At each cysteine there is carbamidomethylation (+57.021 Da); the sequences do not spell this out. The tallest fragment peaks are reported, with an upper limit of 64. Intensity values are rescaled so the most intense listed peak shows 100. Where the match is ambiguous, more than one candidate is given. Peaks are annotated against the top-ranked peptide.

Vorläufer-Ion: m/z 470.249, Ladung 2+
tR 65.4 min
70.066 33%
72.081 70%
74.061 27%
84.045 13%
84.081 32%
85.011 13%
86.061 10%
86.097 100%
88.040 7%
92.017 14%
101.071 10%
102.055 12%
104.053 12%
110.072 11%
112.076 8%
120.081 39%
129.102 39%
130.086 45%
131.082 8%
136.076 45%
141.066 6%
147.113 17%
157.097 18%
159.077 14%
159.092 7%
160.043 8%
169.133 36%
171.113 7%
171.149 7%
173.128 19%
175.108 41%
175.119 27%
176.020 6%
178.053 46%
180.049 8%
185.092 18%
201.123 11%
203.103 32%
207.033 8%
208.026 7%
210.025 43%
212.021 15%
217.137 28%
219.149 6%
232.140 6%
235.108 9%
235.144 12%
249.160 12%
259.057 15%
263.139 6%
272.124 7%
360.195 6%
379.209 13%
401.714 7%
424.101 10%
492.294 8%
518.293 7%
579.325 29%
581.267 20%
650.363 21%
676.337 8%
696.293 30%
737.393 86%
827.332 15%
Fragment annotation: y1 +R at 175.119, y2 +G at 232.140, y3 +F at 379.209, y4 +L at 492.294, y5 +S at 579.325, y6 +A at 650.363, y7 +S at 737.393, b2 +TT at 203.103, y7-H2O^2 at 360.195, b2-H2O at 185.092, b3-H2O at 272.124, a1 at 74.061, a2 at 175.108, imm(L/I) at 86.097, imm(F) at 120.081
Best hit: TTSASLFGR (prob. 0.99)
PTMs: none
Theoretical neutral mass: 938.4821 Da
Explained intensity: 35%
Cleavages seen: 7 of 8
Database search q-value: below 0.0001
Precursor neutral mass: 938.483 Da
Order not shown by the fragments: none

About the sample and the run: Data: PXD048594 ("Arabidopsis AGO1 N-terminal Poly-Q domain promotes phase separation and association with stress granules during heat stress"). Sample from Arabidopsis thaliana. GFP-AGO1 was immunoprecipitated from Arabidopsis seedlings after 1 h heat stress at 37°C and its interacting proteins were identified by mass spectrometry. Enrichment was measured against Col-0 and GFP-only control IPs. Conditions of this sample: material: seedlings, GFP immunoprecipitate. Digest: trypsin. Acquired on Q Exactive Plus.